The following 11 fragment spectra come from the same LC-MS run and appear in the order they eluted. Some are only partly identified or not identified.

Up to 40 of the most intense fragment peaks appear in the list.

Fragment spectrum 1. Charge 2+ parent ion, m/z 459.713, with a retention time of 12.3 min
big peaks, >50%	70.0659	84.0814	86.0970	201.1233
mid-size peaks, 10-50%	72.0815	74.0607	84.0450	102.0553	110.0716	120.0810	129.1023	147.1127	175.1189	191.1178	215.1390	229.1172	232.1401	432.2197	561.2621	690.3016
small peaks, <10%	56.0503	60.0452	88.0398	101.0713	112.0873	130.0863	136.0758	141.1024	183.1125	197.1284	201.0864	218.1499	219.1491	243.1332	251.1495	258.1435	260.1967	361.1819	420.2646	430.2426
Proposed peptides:
1. DLEEAEGR (confidence 95%)
Elemental formula: C36H59N11O17
Assignments: 84.0450 E-H2O immonium, 86.0970 L/I immonium, 88.0398 a1, 102.0553 E immonium, 112.0873 R-NH3 immonium, 175.1189 y1, 201.0864 internal EA, 201.1233 a2, 215.1390 internal LE-CO, 229.1172 b2, 232.1401 y2, 243.1332 internal LE, 361.1819 y3, 432.2197 y4, 561.2621 y5, 690.3016 y6

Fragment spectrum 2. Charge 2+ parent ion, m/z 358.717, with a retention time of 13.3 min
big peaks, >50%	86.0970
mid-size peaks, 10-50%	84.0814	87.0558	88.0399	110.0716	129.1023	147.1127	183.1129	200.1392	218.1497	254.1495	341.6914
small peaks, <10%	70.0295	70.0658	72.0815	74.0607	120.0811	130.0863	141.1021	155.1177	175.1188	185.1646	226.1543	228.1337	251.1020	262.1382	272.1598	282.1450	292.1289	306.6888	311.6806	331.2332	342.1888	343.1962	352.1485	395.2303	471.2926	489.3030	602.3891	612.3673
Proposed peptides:
1. NLGTIAK (confidence 85%)
2. something else (confidence 15%)
Elemental formula: C31H57N9O10
Assignments: 74.0607 T immonium, 84.0814 K-NH3 immonium, 86.0970 L/I immonium, 87.0558 a1, 129.1023 y1-H2O, 130.0863 y1-NH3, 147.1127 y1, 200.1392 a2, 218.1497 y2, 228.1337 b2, 254.1495 internal LGT-H2O, 272.1598 internal LGT, 331.2332 y3, 343.1962 internal GTIA, 471.2926 y5-H2O, 489.3030 y5, 602.3891 y6

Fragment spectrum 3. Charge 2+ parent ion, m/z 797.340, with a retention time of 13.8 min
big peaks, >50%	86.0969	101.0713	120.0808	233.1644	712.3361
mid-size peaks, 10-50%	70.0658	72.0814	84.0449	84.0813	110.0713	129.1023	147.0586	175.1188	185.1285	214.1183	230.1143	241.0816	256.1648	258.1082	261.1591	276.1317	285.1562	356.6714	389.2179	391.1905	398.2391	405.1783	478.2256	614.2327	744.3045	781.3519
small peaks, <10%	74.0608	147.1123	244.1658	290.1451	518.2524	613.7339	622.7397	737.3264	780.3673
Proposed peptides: unknown

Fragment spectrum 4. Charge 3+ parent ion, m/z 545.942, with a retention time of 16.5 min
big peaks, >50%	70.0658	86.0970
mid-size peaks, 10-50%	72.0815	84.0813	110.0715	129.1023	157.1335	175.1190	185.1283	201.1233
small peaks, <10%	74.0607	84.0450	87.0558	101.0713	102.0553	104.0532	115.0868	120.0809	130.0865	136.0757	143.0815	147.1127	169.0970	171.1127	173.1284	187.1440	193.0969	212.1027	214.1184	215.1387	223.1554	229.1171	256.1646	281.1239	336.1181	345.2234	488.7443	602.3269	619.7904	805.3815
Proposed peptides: none found

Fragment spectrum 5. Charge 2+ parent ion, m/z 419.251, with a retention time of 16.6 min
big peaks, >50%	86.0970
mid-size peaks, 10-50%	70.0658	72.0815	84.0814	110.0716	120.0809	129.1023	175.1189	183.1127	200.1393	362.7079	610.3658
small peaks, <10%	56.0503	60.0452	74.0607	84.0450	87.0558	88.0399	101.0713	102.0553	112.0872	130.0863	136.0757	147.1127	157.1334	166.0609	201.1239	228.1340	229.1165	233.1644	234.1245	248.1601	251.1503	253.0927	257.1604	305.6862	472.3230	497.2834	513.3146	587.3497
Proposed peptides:
1. IHDLALR (confidence 60%)
2. something else (confidence 40%)
Assignments: 86.0970 L/I immonium, 88.0399 D immonium, 110.0716 H immonium, 112.0872 R-NH3 immonium, 175.1189 y1, 251.1503 b2, 362.7079 y6(2+), 472.3230 y4, 587.3497 y5

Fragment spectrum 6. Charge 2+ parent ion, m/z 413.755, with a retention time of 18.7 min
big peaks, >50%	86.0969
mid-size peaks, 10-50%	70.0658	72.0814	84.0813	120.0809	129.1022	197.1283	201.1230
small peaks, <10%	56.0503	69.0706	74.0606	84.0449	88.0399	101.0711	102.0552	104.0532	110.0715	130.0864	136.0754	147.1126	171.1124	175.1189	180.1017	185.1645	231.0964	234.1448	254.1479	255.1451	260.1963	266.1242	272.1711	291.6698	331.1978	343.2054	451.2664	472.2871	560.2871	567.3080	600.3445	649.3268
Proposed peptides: unassigned

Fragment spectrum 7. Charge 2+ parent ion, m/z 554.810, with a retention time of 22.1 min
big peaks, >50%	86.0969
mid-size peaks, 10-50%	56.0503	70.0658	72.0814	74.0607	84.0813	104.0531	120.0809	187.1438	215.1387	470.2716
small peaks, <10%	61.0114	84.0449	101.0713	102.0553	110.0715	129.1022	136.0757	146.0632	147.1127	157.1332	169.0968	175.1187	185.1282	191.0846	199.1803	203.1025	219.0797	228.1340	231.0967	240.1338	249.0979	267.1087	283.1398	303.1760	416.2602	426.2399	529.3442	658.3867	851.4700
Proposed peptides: no confident match

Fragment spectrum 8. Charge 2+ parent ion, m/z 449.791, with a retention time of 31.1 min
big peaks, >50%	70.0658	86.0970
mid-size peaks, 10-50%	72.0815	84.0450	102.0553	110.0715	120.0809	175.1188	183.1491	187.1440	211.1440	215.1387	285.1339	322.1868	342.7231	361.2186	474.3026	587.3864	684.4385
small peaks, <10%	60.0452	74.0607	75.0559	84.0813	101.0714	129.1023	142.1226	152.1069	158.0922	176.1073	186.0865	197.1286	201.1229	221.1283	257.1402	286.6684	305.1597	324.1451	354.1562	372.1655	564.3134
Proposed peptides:
1. LTPLLSVR (confidence 85%)
2. something else (confidence 15%)
Elemental formula: C41H75N11O11
Assignments: 60.0452 S immonium, 70.0658 P immonium, 72.0815 V immonium, 74.0607 T immonium, 86.0970 L/I immonium, 158.0922 y1-NH3, 175.1188 y1, 183.1491 internal PL-CO, 187.1440 a2, 197.1286 b2-H2O, 201.1229 internal LS, 211.1440 internal PL, 215.1387 b2, 342.7231 y6(2+), 361.2186 y3, 474.3026 y4, 587.3864 y5, 684.4385 y6

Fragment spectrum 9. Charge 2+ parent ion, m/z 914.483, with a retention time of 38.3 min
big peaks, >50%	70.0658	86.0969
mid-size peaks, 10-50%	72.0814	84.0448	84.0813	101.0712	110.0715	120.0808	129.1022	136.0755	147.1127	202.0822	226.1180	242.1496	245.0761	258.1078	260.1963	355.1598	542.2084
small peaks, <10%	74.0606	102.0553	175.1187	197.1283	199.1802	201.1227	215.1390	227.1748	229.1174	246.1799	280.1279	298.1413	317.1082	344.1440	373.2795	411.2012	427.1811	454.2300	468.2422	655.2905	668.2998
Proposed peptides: no reliable match

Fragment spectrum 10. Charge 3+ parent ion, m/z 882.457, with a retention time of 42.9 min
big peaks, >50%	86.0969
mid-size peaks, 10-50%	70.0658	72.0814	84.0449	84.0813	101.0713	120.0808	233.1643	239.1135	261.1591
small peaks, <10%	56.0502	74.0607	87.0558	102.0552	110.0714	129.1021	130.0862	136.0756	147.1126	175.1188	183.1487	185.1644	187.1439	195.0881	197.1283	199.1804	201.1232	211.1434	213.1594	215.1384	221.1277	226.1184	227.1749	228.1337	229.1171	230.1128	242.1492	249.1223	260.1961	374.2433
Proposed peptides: no confident match

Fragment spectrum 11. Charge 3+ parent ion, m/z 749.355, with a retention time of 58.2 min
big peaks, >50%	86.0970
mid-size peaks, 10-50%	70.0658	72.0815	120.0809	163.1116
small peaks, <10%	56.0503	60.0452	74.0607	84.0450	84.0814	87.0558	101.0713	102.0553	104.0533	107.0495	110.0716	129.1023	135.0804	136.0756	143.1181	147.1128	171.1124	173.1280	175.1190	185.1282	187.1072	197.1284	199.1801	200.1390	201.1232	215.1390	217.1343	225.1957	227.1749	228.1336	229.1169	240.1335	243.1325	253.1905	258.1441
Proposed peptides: none found

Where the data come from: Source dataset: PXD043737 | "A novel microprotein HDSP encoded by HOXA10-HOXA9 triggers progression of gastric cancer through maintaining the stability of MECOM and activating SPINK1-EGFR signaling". This sample is of Homo sapiens origin. The study asks whether the long noncoding RNA HOXA10-HOXA9 encodes a microprotein (HDSP) and how it drives gastric cancer. Mass spectrometry was used to confirm the endogenous HDSP peptide from gel bands of gastric cancer cells or specimens, to find proteins that bind HDSP or MECOM by Flag pull-down, and to find HLA-bound HDSP peptides. Proteolysis was carried out with trypsin. Fragmentation: HCD; instrument: Q Exactive HF.